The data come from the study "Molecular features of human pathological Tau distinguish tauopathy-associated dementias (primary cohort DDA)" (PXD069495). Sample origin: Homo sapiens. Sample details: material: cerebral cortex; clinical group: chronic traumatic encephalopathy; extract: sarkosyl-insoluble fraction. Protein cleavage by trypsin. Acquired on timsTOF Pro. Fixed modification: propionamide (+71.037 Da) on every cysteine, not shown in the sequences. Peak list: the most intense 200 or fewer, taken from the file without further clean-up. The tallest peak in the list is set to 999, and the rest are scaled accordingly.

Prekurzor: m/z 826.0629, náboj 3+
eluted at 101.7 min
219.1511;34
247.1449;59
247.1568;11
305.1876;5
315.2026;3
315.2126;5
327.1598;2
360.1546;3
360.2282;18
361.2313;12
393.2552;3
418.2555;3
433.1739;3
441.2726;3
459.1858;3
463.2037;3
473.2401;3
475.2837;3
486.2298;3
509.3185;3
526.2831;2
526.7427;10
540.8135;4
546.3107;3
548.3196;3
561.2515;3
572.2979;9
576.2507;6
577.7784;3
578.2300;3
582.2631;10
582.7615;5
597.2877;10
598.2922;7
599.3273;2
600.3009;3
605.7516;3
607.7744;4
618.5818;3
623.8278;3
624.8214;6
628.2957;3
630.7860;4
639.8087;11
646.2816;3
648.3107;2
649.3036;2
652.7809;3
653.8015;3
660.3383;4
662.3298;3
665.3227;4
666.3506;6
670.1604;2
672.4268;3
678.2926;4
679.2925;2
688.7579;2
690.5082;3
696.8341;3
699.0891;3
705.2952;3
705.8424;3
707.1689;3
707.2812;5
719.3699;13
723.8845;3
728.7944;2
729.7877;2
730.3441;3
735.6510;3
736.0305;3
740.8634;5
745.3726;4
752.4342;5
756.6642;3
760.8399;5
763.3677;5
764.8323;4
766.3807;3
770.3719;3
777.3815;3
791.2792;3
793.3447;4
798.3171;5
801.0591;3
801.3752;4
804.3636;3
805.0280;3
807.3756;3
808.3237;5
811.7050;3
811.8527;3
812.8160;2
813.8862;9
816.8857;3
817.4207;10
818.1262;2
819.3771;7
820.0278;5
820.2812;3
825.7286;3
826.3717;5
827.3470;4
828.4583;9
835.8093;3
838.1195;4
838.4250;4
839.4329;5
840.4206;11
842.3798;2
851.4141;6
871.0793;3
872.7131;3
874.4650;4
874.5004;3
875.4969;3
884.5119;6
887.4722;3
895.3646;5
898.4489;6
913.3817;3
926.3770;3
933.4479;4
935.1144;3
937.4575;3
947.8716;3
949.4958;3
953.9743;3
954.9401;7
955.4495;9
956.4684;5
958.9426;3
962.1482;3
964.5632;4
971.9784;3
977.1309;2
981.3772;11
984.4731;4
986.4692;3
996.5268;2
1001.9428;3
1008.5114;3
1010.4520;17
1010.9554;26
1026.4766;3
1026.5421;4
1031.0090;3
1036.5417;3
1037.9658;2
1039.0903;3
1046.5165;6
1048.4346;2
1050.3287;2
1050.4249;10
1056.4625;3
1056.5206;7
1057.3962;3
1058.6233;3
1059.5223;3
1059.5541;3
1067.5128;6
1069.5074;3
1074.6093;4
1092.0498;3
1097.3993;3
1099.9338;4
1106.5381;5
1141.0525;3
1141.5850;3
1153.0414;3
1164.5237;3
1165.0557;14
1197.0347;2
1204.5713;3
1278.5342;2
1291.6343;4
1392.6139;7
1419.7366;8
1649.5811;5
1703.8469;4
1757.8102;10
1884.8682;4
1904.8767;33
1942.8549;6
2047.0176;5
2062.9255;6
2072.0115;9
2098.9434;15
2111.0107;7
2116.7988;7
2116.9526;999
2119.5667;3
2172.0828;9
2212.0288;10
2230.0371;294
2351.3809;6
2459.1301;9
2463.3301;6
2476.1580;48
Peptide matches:
* FVIPDFMSFTSHIDELYESAK - 90%
Modifications: none; Chemical formula: C115H166N24O35S; Monoisotopic mass: 2475.1668 Da; Precursor error: +0.0 ppm; Explained intensity: 68%; Bonds covered: 13 of 20; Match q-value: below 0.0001; Measured neutral mass: 2475.167 Da
Interpreted peaks: 2116.9526 [y18+] | 2230.0371 [y19+] | 247.1449 [b2+] | 219.1511 [a2+] | 1904.8767 [y16+] | 1010.9554 [y17++ 13C] | 360.2282 [b3+] | 1010.4520 [y17++] | 2098.9434 [y18-H2O+] | 1165.0557 [y20++] | 719.3699 [b6+] | 1757.8102 [y15+] | 2212.0288 [y19-H2O+] | 597.2877 [y5+] | 813.8862 [y14++] | 598.2922 [y5+ 13C] | 819.3771 [b14++] | 1067.5128 [y9+] | 1001.9428 [y17-NH3++] | 578.2300 [internal PDFMS] | 473.2401 [internal IPDF] | 696.8341 [y12++] | 360.1546 [internal PDF] | 937.4575 [b8+] | 1204.5713 [y10+] | 770.3719 [y13++]